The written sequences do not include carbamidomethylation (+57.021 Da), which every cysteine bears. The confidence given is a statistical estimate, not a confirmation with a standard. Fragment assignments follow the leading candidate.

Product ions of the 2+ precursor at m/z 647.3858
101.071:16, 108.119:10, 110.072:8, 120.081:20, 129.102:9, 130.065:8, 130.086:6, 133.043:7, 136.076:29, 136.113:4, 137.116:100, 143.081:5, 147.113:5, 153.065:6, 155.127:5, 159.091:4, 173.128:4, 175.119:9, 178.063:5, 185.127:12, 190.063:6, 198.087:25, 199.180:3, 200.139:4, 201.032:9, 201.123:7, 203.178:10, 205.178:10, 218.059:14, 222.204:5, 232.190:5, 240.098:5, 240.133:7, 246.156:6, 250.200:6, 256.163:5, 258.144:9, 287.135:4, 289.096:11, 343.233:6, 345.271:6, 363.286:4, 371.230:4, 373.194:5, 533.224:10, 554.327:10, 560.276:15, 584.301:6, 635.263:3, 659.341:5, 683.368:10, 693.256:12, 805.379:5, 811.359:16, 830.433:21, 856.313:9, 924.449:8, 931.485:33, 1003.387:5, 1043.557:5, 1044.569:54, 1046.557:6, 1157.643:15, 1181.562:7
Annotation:
185.127,y1 +R(+10)
256.163,y2 +A
554.327,y5 +QAV
683.368,y6 +E
830.433,y7 +F
931.485,y8 +T
1044.569,y9 +L
1157.643,y10 +I
250.200,b2 +K(+8)I
363.286,b3 +L
232.190,b2-H2O
345.271,b3-H2O
222.204,a2
101.071,Imm-Q
120.081,Imm-F
Interpretation: K(+8)ILTFEQAVAR(+10)
Certainty: 99%
Elemental formula: C46[13C]12H98N10[15N]6O16 | Precursor mass error: -0.1 ppm | Backbone bonds with an ion: 8 of 10 | Source protein: TATA box-binding protein-associated factor RNA polymerase I subunit D (TAF1D, Q9H5J8) | Location: 148-158 | Order not shown by the fragments: Q7-V9

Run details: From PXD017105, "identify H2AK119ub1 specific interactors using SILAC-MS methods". Species sampled: Homo sapiens. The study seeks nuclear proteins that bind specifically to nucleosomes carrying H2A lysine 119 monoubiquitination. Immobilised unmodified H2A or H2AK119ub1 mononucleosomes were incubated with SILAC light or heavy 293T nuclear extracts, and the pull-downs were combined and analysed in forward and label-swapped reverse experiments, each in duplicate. Experimental condition: strain: HEK293T; material: nuclear extract pull-down; extract: mononucleosome pull-down, in-gel digest; bait: H2AK119ub1 mononucleosome and unmodified H2A mononucleosome mixed. Digestion of the proteins employed trypsin. For these measurements the instrument was Q Exactive and fragmentation was done by HCD.